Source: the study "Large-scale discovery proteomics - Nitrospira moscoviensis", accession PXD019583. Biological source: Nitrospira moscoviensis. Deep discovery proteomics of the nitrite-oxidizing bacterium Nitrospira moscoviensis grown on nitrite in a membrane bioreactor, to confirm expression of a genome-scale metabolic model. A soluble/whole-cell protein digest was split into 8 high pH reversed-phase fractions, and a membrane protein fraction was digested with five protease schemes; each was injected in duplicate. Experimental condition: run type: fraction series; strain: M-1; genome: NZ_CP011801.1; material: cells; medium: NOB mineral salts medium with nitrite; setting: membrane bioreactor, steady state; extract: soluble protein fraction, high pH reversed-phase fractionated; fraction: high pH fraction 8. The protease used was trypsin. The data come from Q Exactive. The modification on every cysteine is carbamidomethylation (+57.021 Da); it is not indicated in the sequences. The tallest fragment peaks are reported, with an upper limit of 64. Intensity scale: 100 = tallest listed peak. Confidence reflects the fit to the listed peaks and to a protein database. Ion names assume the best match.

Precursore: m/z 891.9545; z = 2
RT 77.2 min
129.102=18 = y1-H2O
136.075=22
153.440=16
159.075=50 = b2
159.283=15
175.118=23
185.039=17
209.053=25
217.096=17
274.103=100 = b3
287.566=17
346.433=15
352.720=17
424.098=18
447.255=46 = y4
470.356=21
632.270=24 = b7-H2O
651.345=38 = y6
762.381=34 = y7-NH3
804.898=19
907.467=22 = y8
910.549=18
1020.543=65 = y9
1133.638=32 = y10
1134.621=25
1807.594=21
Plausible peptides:
1. SADATGFLLQQGFSNVK | 90%
Modified residues: none
Error: -0.2 ppm
Intensity explained: 58%
Taxon: Nitrospira moscoviensis
Order not fixed by the main ion series: S1-A2, A4-F7, G12-F13, S14-K17